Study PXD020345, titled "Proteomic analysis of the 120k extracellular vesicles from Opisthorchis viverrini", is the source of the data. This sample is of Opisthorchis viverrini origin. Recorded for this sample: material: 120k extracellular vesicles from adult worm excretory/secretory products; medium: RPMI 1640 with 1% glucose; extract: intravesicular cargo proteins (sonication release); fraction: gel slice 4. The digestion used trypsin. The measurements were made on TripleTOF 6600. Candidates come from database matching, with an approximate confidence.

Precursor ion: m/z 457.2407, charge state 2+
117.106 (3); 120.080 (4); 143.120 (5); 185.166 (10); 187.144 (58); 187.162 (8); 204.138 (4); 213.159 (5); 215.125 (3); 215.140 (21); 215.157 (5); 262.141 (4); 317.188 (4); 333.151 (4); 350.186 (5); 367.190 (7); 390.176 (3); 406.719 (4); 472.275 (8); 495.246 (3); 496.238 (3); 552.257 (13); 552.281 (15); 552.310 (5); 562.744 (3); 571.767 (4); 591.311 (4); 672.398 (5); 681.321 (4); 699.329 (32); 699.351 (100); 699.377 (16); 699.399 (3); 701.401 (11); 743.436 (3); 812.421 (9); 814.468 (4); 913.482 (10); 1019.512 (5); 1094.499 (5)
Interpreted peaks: 204.138 y2; 367.190 y3; 495.246 y4; 552.281 y5; 699.351 y6; 350.186 y6 2+; 812.421 y7; 406.719 y7 2+; 215.140 b2; 187.144 a2; 913.482 p; 120.080 immonium F
Peptide: TLFGQYGK
Confidence: high, 99%
PTMs: none
Formula: C43H64N10O12
Monoisotopic mass: 912.4705 Da
Error: -4.0 ppm
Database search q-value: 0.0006
Neutral mass: 912.467 Da